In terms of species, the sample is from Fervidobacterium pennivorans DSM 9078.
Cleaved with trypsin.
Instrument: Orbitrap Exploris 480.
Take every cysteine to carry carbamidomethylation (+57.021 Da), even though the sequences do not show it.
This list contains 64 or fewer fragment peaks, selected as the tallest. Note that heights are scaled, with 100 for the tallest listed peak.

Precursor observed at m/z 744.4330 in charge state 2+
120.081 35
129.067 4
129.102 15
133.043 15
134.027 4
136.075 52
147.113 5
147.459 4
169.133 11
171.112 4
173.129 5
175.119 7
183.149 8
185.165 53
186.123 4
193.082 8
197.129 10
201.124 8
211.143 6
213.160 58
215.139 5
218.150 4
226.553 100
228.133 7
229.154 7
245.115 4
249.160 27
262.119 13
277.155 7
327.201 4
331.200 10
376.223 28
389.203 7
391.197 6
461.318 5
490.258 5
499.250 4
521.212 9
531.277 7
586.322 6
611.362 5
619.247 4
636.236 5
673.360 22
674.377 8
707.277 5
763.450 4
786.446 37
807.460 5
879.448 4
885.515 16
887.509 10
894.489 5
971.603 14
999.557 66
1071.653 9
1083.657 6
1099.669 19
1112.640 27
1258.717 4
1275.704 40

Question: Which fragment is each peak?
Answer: Y immonium at 136.075, int. PV-CO at 169.133, a2+ at 185.165, y2+ at 193.082, int. PV at 197.129, b2+ at 213.160, int. IN at 228.133, int. YI-CO at 249.160, int. YI at 277.155, int. INV at 327.201, b3+ at 376.223, y4+ at 389.203, int. YIN at 391.197, y5-H2O+ at 499.250, b5-NH3+ at 586.322, y6+ at 673.360, y7+ at 786.446, y8+ at 885.515, b8+ at 971.603, y9+ at 999.557, b9+ at 1099.669, y10+ at 1112.640, y11+ at 1275.704

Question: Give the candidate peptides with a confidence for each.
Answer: IVYINVIRQPVSS 99%

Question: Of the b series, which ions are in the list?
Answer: b2, b3, b8 and b9.

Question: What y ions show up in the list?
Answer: y2, y4, y6, y7, y8, y9, y10 and y11.